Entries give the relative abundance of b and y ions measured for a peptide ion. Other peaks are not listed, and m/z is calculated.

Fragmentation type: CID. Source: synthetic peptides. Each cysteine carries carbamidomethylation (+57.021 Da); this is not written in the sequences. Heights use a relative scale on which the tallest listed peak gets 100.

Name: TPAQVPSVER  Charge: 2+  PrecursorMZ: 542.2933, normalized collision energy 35
[199.108,4] b2, [270.145,5] b3, [304.162,1] y2,
[398.203,17] b4, [443.243,4] y8 2+, [490.262,2] y4,
[491.769,27] y9 2+, [497.272,32] b5, [587.315,100] y5,
[686.383,37] y6, [780.425,1] b8, [814.442,18] y7,
[885.479,18] y8, [909.468,2] b9

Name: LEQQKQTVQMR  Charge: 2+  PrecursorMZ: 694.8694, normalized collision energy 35
[243.134,4] b2, [306.159,9] y2, [371.193,9] b3,
[434.218,34] y3, [445.747,4] y7 2+, [478.264,1] b8 2+,
[499.251,14] b4, [509.777,2] y8 2+, [533.286,17] y4,
[573.806,26] y9 2+, [627.346,8] b5, [634.334,57] y5,
[638.327,19] y10 2+, [755.405,18] b6, [762.393,100] y6,
[856.452,6] b7, [890.488,52] y7, [955.521,18] b8,
[1018.546,34] y8, [1083.579,5] b9, [1146.605,10] y9,
[1214.620,6] b10

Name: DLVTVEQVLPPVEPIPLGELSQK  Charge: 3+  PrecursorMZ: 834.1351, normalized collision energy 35
[436.248,7] y8 2+, [541.316,7] y10 2+, [605.838,4] y11 2+,
[655.372,1] y12 2+, [657.345,3] b6, [661.352,3] y6,
[703.898,2] y13 2+, [752.424,100] y14 2+, [774.436,2] y7,
[785.404,4] b7, [808.967,18] y15 2+, [858.501,1] y16 2+,
[871.488,16] y8, [884.472,12] b8, [922.530,5] y17 2+,
[984.572,1] y9, [987.051,3] y18 2+, [997.556,31] b9,
[1036.586,2] y19 2+, [1081.625,7] y10, [1087.109,2] y20 2+,
[1094.609,1] b10, [1136.644,1] y21 2+, [1210.668,2] y11,
[1290.730,3] b12, [1419.773,3] b13

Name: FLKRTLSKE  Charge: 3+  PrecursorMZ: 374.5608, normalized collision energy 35
[148.060,5] y1, [261.160,4] b2, [273.182,1] b4 2+,
[289.163,1] y5 2+, [363.187,6] y3, [367.214,3] y6 2+,
[423.763,4] b7 2+, [431.261,100] y7 2+, [476.271,1] y4,
[487.811,24] b8 2+

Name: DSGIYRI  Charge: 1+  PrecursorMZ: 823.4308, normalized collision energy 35
[373.172,2] b4, [621.372,2] y5, [692.336,8] b6,
[708.404,100] y6

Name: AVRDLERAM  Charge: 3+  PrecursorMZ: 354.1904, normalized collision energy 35
[150.058,4] y1, [171.113,7] b2, [221.095,1] y2,
[221.624,7] b4 2+, [278.166,9] b5 2+, [310.165,9] y5 2+,
[327.214,2] b3, [342.687,6] b6 2+, [377.197,13] y3,
[420.738,4] b7 2+, [442.241,11] b4, [445.729,100] y7 2+,
[456.257,20] b8 2+, [495.263,22] y8 2+, [506.239,22] y4,
[555.325,3] b5, [619.323,2] y5

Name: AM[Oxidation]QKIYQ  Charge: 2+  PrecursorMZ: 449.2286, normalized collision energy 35
[147.076,35] y1, [219.080,24] b2, [276.163,1] y4 2+,
[310.140,81] y2, [340.192,5] y5 2+, [347.138,8] b3,
[376.194,8] b6 2+, [413.710,33] y6 2+, [423.224,8] y3,
[475.233,10] b4, [551.319,14] y4, [588.317,65] b5,
[679.377,90] y5, [751.381,100] b6

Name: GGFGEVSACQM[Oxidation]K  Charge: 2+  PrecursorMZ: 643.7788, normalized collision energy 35
[262.119,3] b3, [294.148,4] y2, [319.140,3] b4,
[420.191,5] y7 2+, [422.207,5] y3, [448.183,11] b5,
[513.223,7] y9 2+, [547.251,28] b6, [582.237,27] y4,
[586.757,14] y10 2+, [615.268,2] y11 2+, [634.283,24] b7,
[653.275,24] y5, [705.320,8] b8, [740.307,100] y6,
[839.375,46] y7, [865.351,5] b9, [968.418,7] y8,
[993.409,3] b10, [1025.439,10] y9, [1140.445,6] b11

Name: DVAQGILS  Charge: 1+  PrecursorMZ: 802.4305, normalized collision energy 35
[286.140,2] b3, [414.198,4] b4, [471.220,6] b5,
[517.298,8] y5, [584.304,70] b6, [588.335,14] y6,
[687.404,3] y7, [697.388,100] b7

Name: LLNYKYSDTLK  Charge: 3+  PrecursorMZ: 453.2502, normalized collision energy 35
[227.175,7] b2, [361.245,2] y3, [363.687,1] y6 2+,
[509.266,5] y8 2+, [563.304,2] y5, [566.288,100] y9 2+,
[622.830,25] y10 2+, [726.367,2] y6

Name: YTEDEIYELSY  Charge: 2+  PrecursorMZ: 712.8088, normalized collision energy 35
[269.113,18] y2, [382.197,10] y3, [509.188,6] b4,
[511.240,21] y4, [638.230,16] b5, [674.303,100] y5,
[751.314,85] b6, [787.387,16] y6, [914.378,24] b7,
[916.430,1] y7, [1043.420,21] b8, [1156.505,30] b9,
[1243.536,19] b10

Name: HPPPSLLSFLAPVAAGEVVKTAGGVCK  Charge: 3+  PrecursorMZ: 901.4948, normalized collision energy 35
[463.233,3] y4, [509.789,3] y10 2+, [520.255,10] y5,
[591.292,10] y6, [602.821,7] y12 2+, [629.341,3] b6,
[638.340,7] y13 2+, [673.858,3] y14 2+, [678.887,3] b13 2+,
[692.340,20] y7, [714.406,3] b14 2+, [723.393,7] y15 2+,
[742.425,3] b7, [749.924,3] b15 2+, [771.919,40] y16 2+,
[778.435,7] b16 2+, [807.438,13] y17 2+, [820.435,20] y8,
[829.457,7] b8, [842.956,3] b17 2+, [863.980,7] y18 2+,
[892.491,10] b18 2+, [919.503,20] y9, [937.514,7] y19 2+,
[942.025,3] b19 2+, [976.525,7] b9, [981.030,10] y20 2+,
[1018.571,10] y10, [1037.572,3] y21 2+, [1089.609,7] b10,
[1094.114,3] y22 2+, [1120.625,3] b23 2+, [1137.630,3] y23 2+,
[1147.614,7] y11, [1160.646,13] b11, [1186.156,77] y24 2+,
[1198.670,7] b25 2+, [1204.635,17] y12, [1234.683,100] y25 2+,
[1275.673,10] y13, [1278.686,17] b26 2+, [1283.209,10] y26 2+,
[1346.710,7] y14, [1542.831,13] y16

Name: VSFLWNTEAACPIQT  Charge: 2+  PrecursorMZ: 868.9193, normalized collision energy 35
[248.124,2] y2, [334.176,2] b3, [361.208,1] y3,
[447.260,5] b4, [458.261,66] y4, [618.292,54] y5,
[633.340,13] b5, [689.329,16] y6, [747.382,8] b6,
[760.366,36] y7, [848.430,8] b7, [889.408,10] y8,
[977.473,26] b8, [990.456,10] y9, [1048.510,14] b9,
[1104.499,16] y10, [1119.547,56] b10, [1279.578,100] b11,
[1290.578,10] y11, [1403.662,2] y12, [1489.714,18] b13